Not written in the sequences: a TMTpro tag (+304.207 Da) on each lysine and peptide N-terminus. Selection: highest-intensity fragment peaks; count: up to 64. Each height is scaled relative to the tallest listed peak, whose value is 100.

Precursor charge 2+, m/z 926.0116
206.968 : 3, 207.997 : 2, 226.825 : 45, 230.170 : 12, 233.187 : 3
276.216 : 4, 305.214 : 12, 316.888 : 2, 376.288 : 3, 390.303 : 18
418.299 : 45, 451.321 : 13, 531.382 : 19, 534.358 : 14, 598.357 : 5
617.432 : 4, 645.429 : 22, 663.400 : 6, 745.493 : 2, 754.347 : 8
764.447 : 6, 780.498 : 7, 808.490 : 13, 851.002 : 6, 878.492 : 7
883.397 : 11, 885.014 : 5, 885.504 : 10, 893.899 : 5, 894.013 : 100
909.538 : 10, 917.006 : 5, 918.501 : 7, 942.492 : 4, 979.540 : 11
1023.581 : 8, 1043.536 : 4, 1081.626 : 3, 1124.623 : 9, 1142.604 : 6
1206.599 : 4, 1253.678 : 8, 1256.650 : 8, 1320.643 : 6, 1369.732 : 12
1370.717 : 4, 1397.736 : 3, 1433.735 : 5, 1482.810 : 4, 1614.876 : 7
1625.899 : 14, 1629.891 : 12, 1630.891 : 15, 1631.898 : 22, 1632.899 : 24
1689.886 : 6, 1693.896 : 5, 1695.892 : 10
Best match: ILNYTNTEM[Oxidation]K
Match confidence: high
Modifications: oxidation on M9 | Calculated mass: 1850.0105 Da | Error: -1.0 ppm | Explained intensity: 60% | Bonds covered: 9 of 9 | Measured neutral mass: 1850.009 Da | Order not shown by the fragments: none
Fragment assignments: 305.214: whole tag, 390.303: a1, 418.299: b1, 451.321: y1, 531.382: b2, 534.358: y2-CH4SO, 598.357: y2, 617.432: a3, 645.429: b3, 663.400: y3-CH4SO, 764.447: y4-CH4SO, 780.498: a4, 808.490: b4, 878.492: y5-CH4SO, 894.013: precursor-CH4SO²⁺, 909.538: b5, 917.006: precursor-H2O²⁺, 942.492: y5, 979.540: y6-CH4SO, 1023.581: b6, 1043.536: y6, 1124.623: b7, 1142.604: y7-CH4SO, 1206.599: y7, 1253.678: b8, 1256.650: y8-CH4SO, 1320.643: y8, 1369.732: y9-CH4SO, 1433.735: y9

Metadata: Peptides were generated by digestion with trypsin. Measurements were performed with Orbitrap Fusion Lumos as the instrument.